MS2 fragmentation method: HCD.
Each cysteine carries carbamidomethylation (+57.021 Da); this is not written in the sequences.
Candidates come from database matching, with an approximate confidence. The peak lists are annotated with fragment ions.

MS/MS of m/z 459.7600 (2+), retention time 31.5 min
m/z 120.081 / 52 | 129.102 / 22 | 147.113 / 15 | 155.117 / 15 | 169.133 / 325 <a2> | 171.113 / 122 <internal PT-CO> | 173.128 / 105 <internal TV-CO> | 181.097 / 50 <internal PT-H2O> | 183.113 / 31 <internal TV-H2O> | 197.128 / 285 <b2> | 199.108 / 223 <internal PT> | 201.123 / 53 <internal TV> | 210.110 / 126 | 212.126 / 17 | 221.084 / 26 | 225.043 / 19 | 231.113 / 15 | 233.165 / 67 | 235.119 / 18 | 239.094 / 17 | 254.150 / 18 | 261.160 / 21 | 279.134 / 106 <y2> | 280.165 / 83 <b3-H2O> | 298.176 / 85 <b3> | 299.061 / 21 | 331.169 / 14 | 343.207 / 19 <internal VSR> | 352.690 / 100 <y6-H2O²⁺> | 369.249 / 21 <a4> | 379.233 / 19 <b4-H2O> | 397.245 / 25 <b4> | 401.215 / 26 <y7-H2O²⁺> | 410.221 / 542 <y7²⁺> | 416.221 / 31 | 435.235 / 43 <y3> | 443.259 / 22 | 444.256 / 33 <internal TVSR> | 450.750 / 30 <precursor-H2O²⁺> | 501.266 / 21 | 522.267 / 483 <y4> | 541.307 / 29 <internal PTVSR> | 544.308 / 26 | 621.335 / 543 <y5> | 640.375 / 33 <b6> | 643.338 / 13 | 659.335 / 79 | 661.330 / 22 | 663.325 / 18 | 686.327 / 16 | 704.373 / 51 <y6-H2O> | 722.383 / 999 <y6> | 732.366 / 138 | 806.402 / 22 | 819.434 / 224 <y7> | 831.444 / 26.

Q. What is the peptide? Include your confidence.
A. VPTVSRPY [90%]

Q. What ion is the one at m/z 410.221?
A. Ion: y7²⁺. m/z: 410.221. Corresponds to the last 7 residues (PTVSRPY), charge 2+.

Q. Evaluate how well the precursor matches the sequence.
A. Taking 459.7558 as the calculated m/z, the error equals +9.1 ppm.

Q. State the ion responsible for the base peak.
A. The peak at m/z 722.383 is the ion y6, which here means the last 6 residues (TVSRPY), charge 1+.